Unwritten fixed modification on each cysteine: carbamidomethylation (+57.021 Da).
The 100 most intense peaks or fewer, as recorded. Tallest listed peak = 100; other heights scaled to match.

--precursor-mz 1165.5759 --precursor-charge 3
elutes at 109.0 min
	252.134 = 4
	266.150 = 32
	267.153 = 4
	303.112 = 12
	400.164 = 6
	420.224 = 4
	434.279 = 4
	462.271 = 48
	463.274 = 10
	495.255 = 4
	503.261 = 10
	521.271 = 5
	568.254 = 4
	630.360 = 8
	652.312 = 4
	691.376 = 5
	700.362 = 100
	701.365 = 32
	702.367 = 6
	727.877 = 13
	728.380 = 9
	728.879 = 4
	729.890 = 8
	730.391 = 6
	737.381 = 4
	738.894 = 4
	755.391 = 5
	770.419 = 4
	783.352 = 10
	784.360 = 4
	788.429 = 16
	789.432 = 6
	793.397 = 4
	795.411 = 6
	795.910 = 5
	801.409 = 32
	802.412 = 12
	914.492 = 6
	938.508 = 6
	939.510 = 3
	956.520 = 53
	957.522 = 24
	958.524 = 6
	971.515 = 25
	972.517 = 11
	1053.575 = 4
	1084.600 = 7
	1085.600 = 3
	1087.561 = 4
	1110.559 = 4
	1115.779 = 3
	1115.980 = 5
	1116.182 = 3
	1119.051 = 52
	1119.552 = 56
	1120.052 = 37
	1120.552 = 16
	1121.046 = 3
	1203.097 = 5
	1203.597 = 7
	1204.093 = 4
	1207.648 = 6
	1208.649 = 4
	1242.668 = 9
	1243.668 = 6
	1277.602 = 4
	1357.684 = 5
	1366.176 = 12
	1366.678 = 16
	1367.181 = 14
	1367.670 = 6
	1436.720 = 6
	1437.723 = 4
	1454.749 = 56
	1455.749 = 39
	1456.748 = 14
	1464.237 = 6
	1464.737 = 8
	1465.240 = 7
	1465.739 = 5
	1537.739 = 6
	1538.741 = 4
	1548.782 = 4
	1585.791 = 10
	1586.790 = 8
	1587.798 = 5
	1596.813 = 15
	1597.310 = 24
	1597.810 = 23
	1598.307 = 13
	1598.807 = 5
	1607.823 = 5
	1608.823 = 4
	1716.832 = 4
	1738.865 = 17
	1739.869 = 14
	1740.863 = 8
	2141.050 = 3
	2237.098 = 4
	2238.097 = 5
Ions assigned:
  700.362 y6
  801.409 y7
  914.492 y8
  971.515 y9
  1084.600 y10
  1242.668 y12
  1357.684 y13
  1454.749 y14
  727.877 y14^2
  1585.791 y15
  793.397 y15^2
  1716.832 y16
  2237.098 y22
  1119.051 y22^2
  1203.097 y24^2
  1366.176 y28^2
  1464.237 y30^2
  1596.813 y33^2
  303.112 b3
  400.164 b4
  568.254 b6
  252.134 int PPG
  266.150 int PPA
  420.224 int PAPPG
  462.271 int PPAPV
  495.255 int PAGTPA
  521.271 int PPGPAT
  267.153 int PPA+i
  463.274 int PPAPV+i
  701.365 y6+i
  702.367 y6+2i
  728.380 y14^2+i
  728.879 y14^2+2i
  802.412 y7+i
  972.517 y9+i
  1085.600 y10+i
  1119.552 y22^2+i
  1120.052 y22^2+2i
  1120.552 y22^2+3i
  1203.597 y24^2+i
  1204.093 y24^2+2i
  1243.668 y12+i
  1366.678 y28^2+i
  1367.181 y28^2+2i
  1455.749 y14+i
  1456.748 y14+2i
  1464.737 y30^2+i
  1465.240 y30^2+2i
  1465.739 y30^2+3i
  1586.790 y15+i
  1587.798 y15+2i
  1597.310 y33^2+i
  1597.810 y33^2+2i
  1598.307 y33^2+3i
  2238.097 y22+i
Interpretation: (carb)-GAMPPAPVPAGTPAPPGPATMMPDGTLGLTPPTTER
Conf.: 99%
Mods: carbamylation on the N-terminus
Elemental formula: C152H244N40O48S3
Calculated mass: 3493.7044 Da
Error: +0.4 ppm
Backbone bonds with an ion: 16 of 35
Source protein: Non-POU domain-containing octamer-binding protein (NONO, Q15233)
Taxon: Homo sapiens
Observed mass: 3493.706 Da

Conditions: Source organism: Homo sapiens. Experimental condition: strain: U2OS; extract: His10-SUMO-2 conjugate purification (denaturing). The digesting enzyme was trypsin. The peptide ions were fragmented by HCD.